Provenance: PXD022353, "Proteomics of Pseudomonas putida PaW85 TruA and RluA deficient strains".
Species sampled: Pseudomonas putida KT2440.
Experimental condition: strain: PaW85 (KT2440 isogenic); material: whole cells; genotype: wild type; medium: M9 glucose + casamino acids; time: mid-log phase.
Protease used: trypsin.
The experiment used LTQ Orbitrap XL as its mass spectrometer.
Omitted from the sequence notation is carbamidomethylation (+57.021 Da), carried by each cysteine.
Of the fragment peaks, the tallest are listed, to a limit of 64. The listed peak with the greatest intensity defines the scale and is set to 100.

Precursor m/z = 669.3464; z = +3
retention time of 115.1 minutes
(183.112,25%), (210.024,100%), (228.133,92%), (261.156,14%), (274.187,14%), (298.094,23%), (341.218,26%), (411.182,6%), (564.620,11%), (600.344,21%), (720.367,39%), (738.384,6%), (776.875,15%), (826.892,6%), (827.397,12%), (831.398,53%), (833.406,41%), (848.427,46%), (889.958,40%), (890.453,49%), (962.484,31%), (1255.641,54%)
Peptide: GAVLICHPNPVQGGTMLNK
Chance of being right: 0.90
Other contenders: none
Formula: C86H144N26O25S2
Calculated monoisotopic mass: 2005.0237 Da
Matched intensity: 73%
From protein: Serine aminopeptidase S33 domain-containing protein (PP_1310, Q88NA2)
Residues: 29-47
Order not shown by the fragments: G1-V3, C6-H7, P8-N9, P10-V11, G13-L17, N18-K19
Fragment matches:
b3: 228.133
y12: 1255.641
y8-NH3: 831.398
y16++ iso1: 890.453
y8: 848.427
y15++: 833.406
y16++: 889.958
y7: 720.367
b9: 962.484
b4: 341.218
internal CH: 298.094
y14++: 776.875
y2: 261.156
internal ICH: 411.182